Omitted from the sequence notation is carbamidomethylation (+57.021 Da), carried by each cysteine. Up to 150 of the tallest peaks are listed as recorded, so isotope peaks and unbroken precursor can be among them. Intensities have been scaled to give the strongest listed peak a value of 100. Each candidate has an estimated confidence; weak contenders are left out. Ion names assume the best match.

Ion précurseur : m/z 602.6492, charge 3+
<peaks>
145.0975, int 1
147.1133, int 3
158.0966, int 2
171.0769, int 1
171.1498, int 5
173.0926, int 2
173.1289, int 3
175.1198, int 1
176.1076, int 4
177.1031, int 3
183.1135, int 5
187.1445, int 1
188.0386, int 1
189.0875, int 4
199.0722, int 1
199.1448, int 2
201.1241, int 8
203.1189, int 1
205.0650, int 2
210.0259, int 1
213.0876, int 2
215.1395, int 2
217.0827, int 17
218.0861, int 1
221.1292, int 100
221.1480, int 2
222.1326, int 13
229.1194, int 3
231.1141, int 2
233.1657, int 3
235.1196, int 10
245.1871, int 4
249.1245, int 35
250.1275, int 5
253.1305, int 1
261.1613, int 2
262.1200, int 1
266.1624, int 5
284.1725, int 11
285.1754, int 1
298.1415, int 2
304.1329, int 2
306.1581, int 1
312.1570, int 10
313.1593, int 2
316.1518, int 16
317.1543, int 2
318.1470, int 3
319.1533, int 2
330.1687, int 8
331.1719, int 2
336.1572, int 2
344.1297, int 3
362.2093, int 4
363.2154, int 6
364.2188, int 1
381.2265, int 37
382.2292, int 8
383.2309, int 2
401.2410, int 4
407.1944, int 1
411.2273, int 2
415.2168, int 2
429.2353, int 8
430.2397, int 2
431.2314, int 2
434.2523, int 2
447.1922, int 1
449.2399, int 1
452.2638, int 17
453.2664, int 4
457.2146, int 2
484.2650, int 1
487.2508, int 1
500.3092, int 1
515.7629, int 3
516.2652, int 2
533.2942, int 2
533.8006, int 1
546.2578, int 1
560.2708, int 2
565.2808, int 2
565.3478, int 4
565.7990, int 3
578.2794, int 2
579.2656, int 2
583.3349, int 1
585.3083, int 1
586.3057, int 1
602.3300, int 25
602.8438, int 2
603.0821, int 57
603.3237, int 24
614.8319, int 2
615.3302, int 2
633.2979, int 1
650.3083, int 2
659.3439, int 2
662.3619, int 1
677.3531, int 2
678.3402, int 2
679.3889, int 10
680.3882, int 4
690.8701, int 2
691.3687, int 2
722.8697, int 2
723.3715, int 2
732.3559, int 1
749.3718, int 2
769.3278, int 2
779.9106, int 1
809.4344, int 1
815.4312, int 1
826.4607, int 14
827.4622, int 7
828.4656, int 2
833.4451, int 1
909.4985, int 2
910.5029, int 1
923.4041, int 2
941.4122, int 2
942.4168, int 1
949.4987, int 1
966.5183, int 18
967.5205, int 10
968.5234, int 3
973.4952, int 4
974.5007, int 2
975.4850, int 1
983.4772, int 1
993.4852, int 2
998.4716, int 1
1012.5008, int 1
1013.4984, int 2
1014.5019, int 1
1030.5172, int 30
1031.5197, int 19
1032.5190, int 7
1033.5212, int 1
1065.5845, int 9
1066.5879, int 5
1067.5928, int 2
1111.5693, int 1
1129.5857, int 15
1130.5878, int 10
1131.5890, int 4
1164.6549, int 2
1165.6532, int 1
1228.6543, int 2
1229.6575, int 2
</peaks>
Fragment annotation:
- 147.1133: y(1) +K
- 284.1725: y(2) +H
- 381.2265: y(3) +P
- 452.2638: y(4) +A
- 565.3478: y(5) +I
- 679.3889: y(6) +N
- 826.4607: y(7) +F
- 973.4952: y(8) +M[Oxidation]
- 487.2508: y(8)^2+
- 1030.5172: y(9) +G
- 515.7629: y(9)^2+
- 1129.5857: y(10) +V
- 1228.6543: y(11) +V
- 614.8319: y(11)^2+
- 722.8697: y(13)^2+ +SE
- 249.1245: b(2) +TF
- 362.2093: b(3) +L
- 449.2399: b(4) +S
- 578.2794: b(5) +E
- 677.3531: b(6) +V
- 833.4451: b(8) +VG
- 266.1624: y(2)-H2O
- 363.2154: y(3)-H2O
- 434.2523: y(4)-H2O
- 662.3619: y(6)-NH3
- 809.4344: y(7)-NH3
- 909.4985: y(8)-CH4SO
- 966.5183: y(9)-CH4SO
- 1013.4984: y(9)-NH3
- 1065.5845: y(10)-CH4SO
- 1164.6549: y(11)-CH4SO
- 690.8701: y(13)-CH4SO^2+
- 231.1141: b(2)-H2O
- 431.2314: b(4)-H2O
- 560.2708: b(5)-H2O
- 659.3439: b(6)-H2O
- 815.4312: b(8)-H2O
- 221.1292: a(2)
- 171.1498: internal VV-CO
- 173.1289: internal LS-CO
- 183.1135: internal LS-H2O
- 189.0875: internal SE-CO
- 199.0722: internal SE-H2O
- 199.1448: internal VV
- 201.1241: internal LS
- 205.0650: internal GM[Oxidation]
- 217.0827: internal SE
- 229.1194: internal EV
- 233.1657: internal FL-CO
- 235.1196: internal PH
- 261.1613: internal FL
- 262.1200: internal FN
- 298.1415: internal SEV-H2O
- 304.1329: internal VGM[Oxidation]
- 306.1581: internal APH
- 312.1570: internal LSE-H2O
- 316.1518: internal SEV
- 330.1687: internal LSE
- 415.2168: internal SEVV
- 429.2353: internal LSEV
- 218.0861: internal SE M+1
- 222.1326: a(2) M+1
- 250.1275: b(2) M+1
- 285.1754: y(2) M+1
- 313.1593: internal LSE-H2O M+1
- 317.1543: internal SEV M+1
- 331.1719: internal LSE M+1
- 364.2188: y(3)-H2O M+1
- 382.2292: y(3) M+1
- 383.2309: y(3) M+2
- 430.2397: internal LSEV M+1
- 453.2664: y(4) M+1
- 516.2652: y(9)^2+ M+1
- 615.3302: y(11)^2+ M+1
- 680.3882: y(6) M+1
- 691.3687: y(13)-CH4SO^2+ M+1
- 723.3715: y(13)^2+ M+1
- 827.4622: y(7) M+1
- 828.4656: y(7) M+2
- 910.5029: y(8)-CH4SO M+1
- 967.5205: y(9)-CH4SO M+1
- 968.5234: y(9)-CH4SO M+2
- 974.5007: y(8) M+1
- 1014.5019: y(9)-NH3 M+1
- 1031.5197: y(9) M+1
- 1032.5190: y(9) M+2
- 1033.5212: y(9) M+3
- 1066.5879: y(10)-CH4SO M+1
- 1067.5928: y(10)-CH4SO M+2
- 1130.5878: y(10) M+1
- 1131.5890: y(10) M+2
- 1165.6532: y(11)-CH4SO M+1
- 1229.6575: y(11) M+1
Candidates:
#1 TFLSEVVGM[Oxidation]FNIAPHK [0.99]
Modifications: oxidation on M9
Elemental formula: C83H128N20O23S
Theoretical neutral mass: 1804.9182 Da
Cleavages seen: 14 of 15
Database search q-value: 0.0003
From protein: Collagen alpha-6(VI) chain (COL6A6, A6NMZ7)
Precursor neutral mass: 1804.926 Da

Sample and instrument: Biological source: Homo sapiens. Sample conditions: material: decellularized lung tissue. Protease: trypsin. Peptides were fragmented with HCD and the spectra were recorded on Orbitrap Fusion Lumos.